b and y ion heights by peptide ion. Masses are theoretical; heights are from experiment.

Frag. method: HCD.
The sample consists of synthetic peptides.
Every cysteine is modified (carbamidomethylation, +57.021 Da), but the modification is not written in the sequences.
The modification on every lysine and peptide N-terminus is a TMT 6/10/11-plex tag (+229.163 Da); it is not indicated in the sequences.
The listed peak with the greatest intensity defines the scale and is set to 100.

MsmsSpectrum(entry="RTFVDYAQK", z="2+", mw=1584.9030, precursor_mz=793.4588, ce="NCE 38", peaks={848.483: (100.0, "b5"), 738.435: (81.0, "y4"), 376.276: (41.0, "y1"), 386.271: (25.0, "b1"), 504.334: (18.0, "y2"), 575.371: (16.0, "y3"), 1200.646: (12.0, "y8"), 853.462: (10.0, "y5"), 733.456: (8.0, "b4"), 1210.642: (7.0, "b8"), 487.319: (6.0, "b2"), 952.530: (6.0, "y6"), 1099.599: (6.0, "y7"), 424.745: (5.0, "b5 2+"), 1082.583: (5.0, "b7"), 634.387: (4.0, "b3"), 1011.546: (4.0, "b6"), 506.277: (2.0, "b6 2+"), 541.795: (2.0, "b7 2+"), 605.825: (2.0, "b8 2+")})

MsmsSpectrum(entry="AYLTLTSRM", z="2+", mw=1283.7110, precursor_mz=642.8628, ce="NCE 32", peaks={577.355: (100.0, "b3"), 568.337: (13.0, "b8 2+"), 678.402: (11.0, "b4"), 301.207: (9.0, "b1"), 791.486: (8.0, "b5"), 464.271: (7.0, "b2"), 984.518: (7.0, "y8"), 708.371: (5.0, "y6"), 821.455: (5.0, "y7"), 892.534: (5.0, "b6"), 979.566: (2.0, "b7"), 150.058: (1.0, "y1"), 393.191: (1.0, "y3"), 494.239: (1.0, "y4"), 607.323: (1.0, "y5")})

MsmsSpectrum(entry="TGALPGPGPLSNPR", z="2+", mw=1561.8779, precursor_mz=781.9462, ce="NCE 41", peaks={459.276: (100.0, "b3"), 572.361: (49.0, "b4"), 991.532: (46.0, "y10"), 388.239: (36.0, "b2"), 272.172: (25.0, "y2"), 726.435: (17.0, "b6"), 331.218: (14.0, "b1"), 880.509: (10.0, "b8"), 175.119: (9.0, "y1"), 894.479: (9.0, "y9"), 837.458: (8.0, "y8"), 1232.675: (7.0, "y13"), 473.247: (6.0, "y4"), 683.383: (6.0, "y6"), 386.215: (5.0, "y3"), 740.405: (5.0, "y7"), 1104.616: (5.0, "y11"), 419.233: (2.0, "y8 2+"), 586.331: (2.0, "y5"), 669.413: (2.0, "b5"), 1175.653: (2.0, "y12")})

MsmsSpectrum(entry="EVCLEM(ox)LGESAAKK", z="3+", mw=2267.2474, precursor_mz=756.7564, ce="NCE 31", peaks={481.824: (100.0, "y5 2+"), 359.213: (72.4, "b1"), 860.439: (66.0, "b5"), 376.276: (63.8, "y1"), 458.281: (44.7, "b2"), 574.856: (44.7, "y7 2+"), 955.528: (40.4, "y13 2+"), 1148.704: (38.3, "y7"), 631.398: (36.2, "y8 2+"), 804.571: (36.2, "y3"), 438.308: (34.0, "y4 2+"), 731.396: (34.0, "b4"), 1007.474: (34.0, "b6"), 704.915: (31.9, "y9 2+"), 962.640: (31.9, "y5"), 618.312: (29.8, "b3"), 905.994: (29.8, "y12 2+"), 946.997: (27.7, "b13 2+"), 402.789: (25.5, "y3 2+"), 875.608: (23.4, "y4"), 733.534: (21.3, "y2"), 769.437: (19.2, "y10 2+"), 546.345: (17.0, "y6 2+"), 825.979: (14.9, "y11 2+"), 1120.558: (14.9, "b7"), 1306.622: (14.9, "b9"), 367.270: (10.6, "y2 2+"), 1091.682: (10.6, "y6"), 1261.788: (10.6, "y8"), 1177.579: (6.4, "b8")})

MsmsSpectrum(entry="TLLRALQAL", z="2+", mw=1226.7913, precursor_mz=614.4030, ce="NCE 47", peaks={444.302: (100.0, "b2"), 557.386: (60.5, "b3"), 331.218: (48.1, "b1"), 357.247: (46.9, "b4 2+"), 132.102: (32.1, "y1"), 513.337: (22.2, "b7 2+"), 784.504: (13.6, "y7"), 897.608: (13.6, "b6"), 203.139: (12.3, "y2"), 392.766: (12.3, "b5 2+"), 449.308: (9.9, "b6 2+"), 713.487: (6.2, "b4"), 548.856: (3.7, "b8 2+"), 1025.667: (2.5, "b7")})

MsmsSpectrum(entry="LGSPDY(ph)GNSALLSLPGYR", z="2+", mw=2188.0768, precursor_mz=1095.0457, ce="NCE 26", peaks={492.257: (100.0, "y4"), 487.308: (71.0, "b3"), 699.387: (51.0, "b5"), 343.254: (39.0, "b1"), 692.373: (30.0, "y6"), 400.276: (24.0, "b2"), 605.341: (19.0, "y5"), 175.119: (17.0, "y1"), 805.457: (17.0, "y7"), 1490.704: (17.0, "y13"), 1702.784: (16.0, "y15"), 1384.635: (12.0, "b11"), 1697.835: (9.0, "b14"), 918.541: (8.0, "y8"), 1846.837: (8.0, "y17"), 989.578: (7.0, "y9"), 942.417: (6.0, "b6"), 338.182: (5.0, "y2"), 1076.610: (4.0, "y10"), 1200.514: (4.0, "b9"), 1247.674: (3.0, "y12"), 1789.816: (3.0, "y16"), 584.361: (2.0, "b4")})

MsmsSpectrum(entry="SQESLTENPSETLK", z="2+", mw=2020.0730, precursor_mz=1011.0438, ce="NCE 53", peaks={317.202: (100.0, "b1"), 574.303: (63.0, "b3"), 445.261: (61.0, "b2"), 661.335: (42.0, "b4"), 376.276: (34.0, "y1"), 774.419: (9.0, "b5"), 489.360: (8.0, "y2"), 590.407: (4.0, "y3"), 875.467: (4.0, "b6"), 1004.510: (1.0, "b7")})

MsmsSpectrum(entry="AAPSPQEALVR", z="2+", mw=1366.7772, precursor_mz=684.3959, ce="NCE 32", peaks={996.547: (100.0, "y9"), 372.244: (84.0, "b2"), 301.207: (56.0, "b1"), 1067.584: (40.0, "y10"), 175.119: (37.0, "y1"), 556.329: (31.0, "b4"), 458.309: (30.0, "y4"), 910.483: (19.0, "b7"), 981.520: (16.0, "b8"), 1094.604: (15.0, "b9"), 1193.673: (15.0, "b10"), 812.462: (13.0, "y7"), 781.441: (8.0, "b6"), 899.495: (7.0, "y8"), 406.735: (4.0, "y7 2+"), 274.187: (3.0, "y2"), 387.271: (3.0, "y3"), 469.297: (3.0, "b3"), 534.296: (3.0, "y10 2+"), 587.351: (3.0, "y5"), 498.777: (1.0, "y9 2+"), 715.410: (1.0, "y6")})

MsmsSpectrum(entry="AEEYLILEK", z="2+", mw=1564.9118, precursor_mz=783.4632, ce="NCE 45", peaks={559.292: (100.0, "b3"), 722.356: (88.0, "b4"), 430.250: (50.0, "b2"), 835.440: (49.0, "b5"), 301.207: (35.0, "b1"), 376.276: (34.0, "y1"), 618.402: (20.0, "y3"), 505.318: (17.0, "y2"), 948.524: (12.0, "b6"), 731.486: (9.0, "y4"), 844.570: (4.0, "y5"), 1007.634: (2.0, "y6"), 1061.608: (2.0, "b7")})

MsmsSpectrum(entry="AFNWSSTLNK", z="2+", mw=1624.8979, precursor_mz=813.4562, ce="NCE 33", peaks={301.207: (100.0, "b1"), 376.276: (57.0, "y1"), 562.319: (56.0, "b3"), 448.276: (50.0, "b2"), 490.319: (50.0, "y2"), 878.514: (36.0, "y6"), 791.482: (35.0, "y5"), 748.398: (24.0, "b4"), 603.403: (21.0, "y3"), 835.430: (18.0, "b5"), 704.450: (16.0, "y4"), 1064.594: (15.0, "y7"), 1178.637: (13.0, "y8"), 1325.705: (11.0, "y9"), 1023.510: (10.0, "b7"), 922.462: (8.0, "b6"), 1136.594: (8.0, "b8"), 1250.637: (7.0, "b9")})